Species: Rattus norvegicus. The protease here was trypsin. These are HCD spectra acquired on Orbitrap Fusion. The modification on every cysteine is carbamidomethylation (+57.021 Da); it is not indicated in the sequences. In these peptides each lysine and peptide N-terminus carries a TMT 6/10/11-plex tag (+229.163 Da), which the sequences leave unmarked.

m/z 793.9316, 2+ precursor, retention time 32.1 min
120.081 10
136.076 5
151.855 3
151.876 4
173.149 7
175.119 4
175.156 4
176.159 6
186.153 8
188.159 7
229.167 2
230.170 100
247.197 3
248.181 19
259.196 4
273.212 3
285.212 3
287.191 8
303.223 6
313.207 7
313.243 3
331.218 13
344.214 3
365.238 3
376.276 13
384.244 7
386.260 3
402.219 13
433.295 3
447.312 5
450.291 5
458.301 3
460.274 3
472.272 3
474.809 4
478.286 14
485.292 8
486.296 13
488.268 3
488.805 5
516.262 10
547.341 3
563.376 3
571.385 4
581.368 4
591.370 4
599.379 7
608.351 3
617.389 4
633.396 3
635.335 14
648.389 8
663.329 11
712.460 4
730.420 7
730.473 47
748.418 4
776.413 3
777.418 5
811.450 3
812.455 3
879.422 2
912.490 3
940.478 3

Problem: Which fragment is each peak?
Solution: y1+ +K (376.276), y2+ +G (433.295), y3+ +N (547.341), y4+ +T (648.389), y5+ +Y (811.450), b1+ +G (287.191), b2+ +D (402.219), b3+ +N (516.262), b4+ +F (663.329), b5+ +L (776.413), a1+ (259.196), a3+ (488.268), a4+ (635.335), a5+ (748.418), F immonium (120.081), Y immonium (136.076), tag ion (230.170)

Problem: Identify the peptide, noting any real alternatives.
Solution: GDNFLYTNGK
Est. probability: 99%